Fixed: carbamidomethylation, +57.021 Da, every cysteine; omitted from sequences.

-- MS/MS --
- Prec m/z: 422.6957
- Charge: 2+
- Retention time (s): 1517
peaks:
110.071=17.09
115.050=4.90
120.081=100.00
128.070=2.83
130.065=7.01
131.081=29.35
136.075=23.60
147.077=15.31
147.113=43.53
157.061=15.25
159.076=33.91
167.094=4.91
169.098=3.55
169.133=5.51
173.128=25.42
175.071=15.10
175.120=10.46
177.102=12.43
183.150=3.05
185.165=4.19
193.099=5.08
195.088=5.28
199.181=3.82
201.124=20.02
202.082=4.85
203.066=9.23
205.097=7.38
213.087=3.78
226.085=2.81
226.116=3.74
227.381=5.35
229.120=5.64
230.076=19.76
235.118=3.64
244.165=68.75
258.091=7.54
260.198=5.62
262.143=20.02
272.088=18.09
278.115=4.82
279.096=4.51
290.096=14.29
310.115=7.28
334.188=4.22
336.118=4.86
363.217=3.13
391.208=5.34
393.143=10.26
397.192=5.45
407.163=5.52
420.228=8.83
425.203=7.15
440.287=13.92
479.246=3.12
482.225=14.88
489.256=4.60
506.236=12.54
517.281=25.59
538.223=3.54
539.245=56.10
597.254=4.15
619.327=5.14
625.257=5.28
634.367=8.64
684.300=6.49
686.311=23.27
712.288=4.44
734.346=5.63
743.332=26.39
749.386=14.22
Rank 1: TGFGGYDK
Probability: 0.99
Modified residues: none | Chemical formula: C38H53N9O13 | Calculated monoisotopic mass: 843.3763 Da | Share of listed intensity explained: 46% | Bonds covered: 7 of 7 | Protein's organism: Homo sapiens | Peptide ends: one end was not made by the enzyme | Residues whose order the peaks leave open: none
Labelled peaks:
* 120.081 = F immonium
* 539.245 = y5
* 147.113 = y1
* 159.076 = b2
* 131.081 = a2
* 743.332 = y7
* 136.075 = Y immonium
* 686.311 = y6
* 262.143 = y2
* 482.225 = y4
* 177.102 = internal GF-CO
* 393.143 = internal GGYD
* 205.097 = internal GF
* 425.203 = y3
* 115.050 = internal GG
* 336.118 = internal GYD
* 278.115 = internal GGY
* 279.096 = internal YD

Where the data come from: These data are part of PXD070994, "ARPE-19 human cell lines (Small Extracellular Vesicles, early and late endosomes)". Taxon: Homo sapiens. The sample: strain: ARPE-19; material: late endosomes; genotype: wild type. Peptides were generated by digestion with trypsin. Analysis was carried out on Q Exactive HF.